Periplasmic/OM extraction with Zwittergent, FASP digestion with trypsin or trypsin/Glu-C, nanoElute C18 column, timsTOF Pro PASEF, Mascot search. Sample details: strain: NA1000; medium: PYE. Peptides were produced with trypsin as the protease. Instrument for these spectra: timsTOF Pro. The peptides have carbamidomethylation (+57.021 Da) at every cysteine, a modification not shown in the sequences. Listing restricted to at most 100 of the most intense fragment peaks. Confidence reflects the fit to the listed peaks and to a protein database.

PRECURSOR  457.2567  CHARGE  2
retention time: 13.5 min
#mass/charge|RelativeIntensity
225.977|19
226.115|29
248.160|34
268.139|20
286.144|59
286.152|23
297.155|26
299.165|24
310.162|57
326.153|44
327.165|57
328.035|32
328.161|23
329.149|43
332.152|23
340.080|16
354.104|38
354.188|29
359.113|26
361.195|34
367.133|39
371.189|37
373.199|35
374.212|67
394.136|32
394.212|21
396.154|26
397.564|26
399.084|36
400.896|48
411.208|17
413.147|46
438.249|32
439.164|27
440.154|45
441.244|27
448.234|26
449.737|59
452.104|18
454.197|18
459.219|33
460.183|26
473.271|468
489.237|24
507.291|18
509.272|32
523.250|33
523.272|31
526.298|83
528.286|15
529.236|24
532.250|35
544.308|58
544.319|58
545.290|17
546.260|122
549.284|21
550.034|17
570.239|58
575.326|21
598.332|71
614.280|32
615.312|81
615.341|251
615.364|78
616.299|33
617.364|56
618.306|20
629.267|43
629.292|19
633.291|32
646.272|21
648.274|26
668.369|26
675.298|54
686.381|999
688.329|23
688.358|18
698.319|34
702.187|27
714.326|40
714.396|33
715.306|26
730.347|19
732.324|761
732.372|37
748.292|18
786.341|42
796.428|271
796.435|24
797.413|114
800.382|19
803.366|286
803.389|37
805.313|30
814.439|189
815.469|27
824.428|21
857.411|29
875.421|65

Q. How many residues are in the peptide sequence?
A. The peptide has 9 residues.

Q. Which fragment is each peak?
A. 248.160 = y2, 473.271 = y4, 544.308 = y5, 615.341 = y6, 686.381 = y7, 814.439 = y8, 441.244 = b5, 526.298 = y5-H2O, 668.369 = y7-H2O, 796.428 = y8-H2O, 797.413 = y8-NH3, 297.155 = int. APQ, 327.165 = int. PQT

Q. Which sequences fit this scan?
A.
- VQAAAPQTK | confident, 99%

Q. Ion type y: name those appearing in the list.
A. y2, y4, y5, y6, y7 and y8.

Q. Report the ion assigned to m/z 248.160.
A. The peak at m/z 248.160 belongs to y2, i.e. the last 2 residues (TK), charge 1+.

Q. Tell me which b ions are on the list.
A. b5.